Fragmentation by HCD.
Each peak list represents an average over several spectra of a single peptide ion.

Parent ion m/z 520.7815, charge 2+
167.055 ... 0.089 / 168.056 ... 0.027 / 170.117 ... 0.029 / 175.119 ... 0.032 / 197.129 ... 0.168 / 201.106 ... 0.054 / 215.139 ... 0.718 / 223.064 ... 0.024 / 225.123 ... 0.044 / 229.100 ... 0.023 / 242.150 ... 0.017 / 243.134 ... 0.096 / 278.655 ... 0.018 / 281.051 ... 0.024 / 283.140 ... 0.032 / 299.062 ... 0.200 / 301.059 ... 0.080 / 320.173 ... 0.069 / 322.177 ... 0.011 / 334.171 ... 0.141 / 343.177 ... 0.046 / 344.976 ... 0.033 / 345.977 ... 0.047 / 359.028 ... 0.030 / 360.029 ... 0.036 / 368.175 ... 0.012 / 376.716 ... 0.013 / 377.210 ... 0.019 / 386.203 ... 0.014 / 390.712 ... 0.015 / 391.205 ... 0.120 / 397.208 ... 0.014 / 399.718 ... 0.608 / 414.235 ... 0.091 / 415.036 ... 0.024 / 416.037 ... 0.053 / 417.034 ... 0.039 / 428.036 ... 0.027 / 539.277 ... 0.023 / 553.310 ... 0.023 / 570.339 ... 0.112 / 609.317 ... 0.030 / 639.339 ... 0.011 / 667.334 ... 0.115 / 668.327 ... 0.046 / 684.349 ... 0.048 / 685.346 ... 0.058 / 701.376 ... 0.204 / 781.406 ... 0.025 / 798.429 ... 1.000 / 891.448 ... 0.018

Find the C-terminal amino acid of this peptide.
That is leucine or isoleucine (L/I).

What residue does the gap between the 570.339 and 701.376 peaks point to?
Gap: 131.037 | Match: methionine (M) | Residue mass: 131.040

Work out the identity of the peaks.
y4 = 414.235; y5 +R = 570.339; y6 +M = 701.376; y7 +P = 798.429; y7++ = 399.718; b2 +EI = 243.134; b7 = 781.406; b7++ = 391.205; y2-H2O = 242.150; y4-NH3 = 397.208; y5-NH3 = 553.310; y6-NH3 = 684.349; b2-H2O = 225.123; b3-H2O = 322.177; b5-H2O = 609.317; b8-H2O = 891.448; a2 = 215.139; internal PM-CO = 201.106; internal PM = 229.100; internal PGQ = 283.140; internal PMRPG = 539.277; internal PMRPGQ = 667.334; internal PMRPGQ isotope = 668.327

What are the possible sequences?
EIPMRPGQL - 99%

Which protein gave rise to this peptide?
Glutamate decarboxylase alpha (gadA, P69908), residues 179 to 187 (shared; other genes: 1).

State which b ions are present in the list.
b2 and b7.